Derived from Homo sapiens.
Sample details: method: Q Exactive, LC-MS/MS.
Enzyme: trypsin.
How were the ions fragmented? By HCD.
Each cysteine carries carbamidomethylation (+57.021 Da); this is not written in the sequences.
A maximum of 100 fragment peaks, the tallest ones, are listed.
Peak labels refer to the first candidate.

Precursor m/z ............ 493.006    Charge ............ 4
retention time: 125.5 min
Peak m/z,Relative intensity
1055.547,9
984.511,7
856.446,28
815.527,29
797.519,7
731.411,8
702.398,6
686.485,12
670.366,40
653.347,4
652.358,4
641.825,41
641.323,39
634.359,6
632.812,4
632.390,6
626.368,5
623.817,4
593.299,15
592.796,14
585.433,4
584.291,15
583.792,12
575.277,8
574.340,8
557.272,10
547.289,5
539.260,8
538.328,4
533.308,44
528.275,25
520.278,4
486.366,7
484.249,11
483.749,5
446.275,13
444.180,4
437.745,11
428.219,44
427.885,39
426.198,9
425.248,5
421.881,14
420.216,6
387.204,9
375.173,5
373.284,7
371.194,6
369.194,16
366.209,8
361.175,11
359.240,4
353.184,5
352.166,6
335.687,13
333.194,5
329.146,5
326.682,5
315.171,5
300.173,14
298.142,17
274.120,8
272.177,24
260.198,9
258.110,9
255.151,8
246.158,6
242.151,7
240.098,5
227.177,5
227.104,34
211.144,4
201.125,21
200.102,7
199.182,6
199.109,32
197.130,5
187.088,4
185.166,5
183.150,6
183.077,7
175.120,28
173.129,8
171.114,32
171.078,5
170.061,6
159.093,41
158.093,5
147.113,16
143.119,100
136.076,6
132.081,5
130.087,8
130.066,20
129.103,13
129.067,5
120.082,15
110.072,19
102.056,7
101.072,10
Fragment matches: 175.120: y1 +R; 246.158: y2 +A; 359.240: y3 +L; 446.275: y4 +S; 533.308: y5 +S; 670.366: y6 +H; 335.687: y6 2+; 856.446: y7 +W; 984.511: y8 +Q; 1055.547: y9 +A; 528.275: y9 2+; 592.796: y10 2+ +E; 641.323: y11 2+ +P; 427.885: y11 3+; 300.173: b2 +WL; 387.204: b3 +S; 158.093: y1-NH3; 652.358: y6-H2O; 326.682: y6-H2O 2+; 420.216: y7-NH3 2+; 483.749: y8-H2O 2+; 583.792: y10-H2O 2+; 632.812: y11-NH3 2+; 369.194: b3-H2O; 272.177: a2; 298.142: internal PEA; 329.146: internal EAQ; 426.198: internal PEAQ; 101.072: imm(Q); 102.056: imm(E); 110.072: imm(H); 159.093: imm(W); 428.219: y11 3+ iso1; 584.291: y10-H2O 2+ iso1; 593.299: y10 2+ iso1; 641.825: y11 2+ iso1
ID: WLSTSIPEAQWHSSLAR
Match confidence: very high
Modifications: none | Formula: C89H133N25O26 | Calculated mass: 1967.9854 Da | Matched intensity: 48% | Cleavages seen: 13 of 16 | From protein: Fatty acid synthase (FASN, P49327) | Taxon: Homo sapiens | Neutral mass: 1967.995 Da